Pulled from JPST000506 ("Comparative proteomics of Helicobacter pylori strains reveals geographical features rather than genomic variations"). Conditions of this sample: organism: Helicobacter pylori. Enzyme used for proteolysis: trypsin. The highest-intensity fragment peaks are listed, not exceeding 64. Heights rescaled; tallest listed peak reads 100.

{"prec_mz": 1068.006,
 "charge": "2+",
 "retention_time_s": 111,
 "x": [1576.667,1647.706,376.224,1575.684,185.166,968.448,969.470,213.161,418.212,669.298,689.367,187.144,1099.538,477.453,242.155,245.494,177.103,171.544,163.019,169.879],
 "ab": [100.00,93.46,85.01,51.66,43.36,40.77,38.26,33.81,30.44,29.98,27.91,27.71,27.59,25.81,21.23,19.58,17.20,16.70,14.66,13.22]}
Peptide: VIYLAGGC[Carbamidomethyl]FWGLEAYMER
Reliability: 90%
Other contenders: none found
PTMs: carbamidomethylation on C8; Elemental formula: C99H143N23O26S2; Monoisotopic mass: 2134.0016 Da; Matched intensity: 38%; Backbone bonds with an ion: 5 of 17; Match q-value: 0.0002; Observed mass: 2133.997 Da; Order taken from the database: V1-I2, L4-A5, G6-W10, G11-E13, A14-R18
Interpreted peaks: 376.224 b(3), 1575.684 y(13), 185.166 a(2), 968.448 y(8), 213.161 b(2), 669.298 y(5)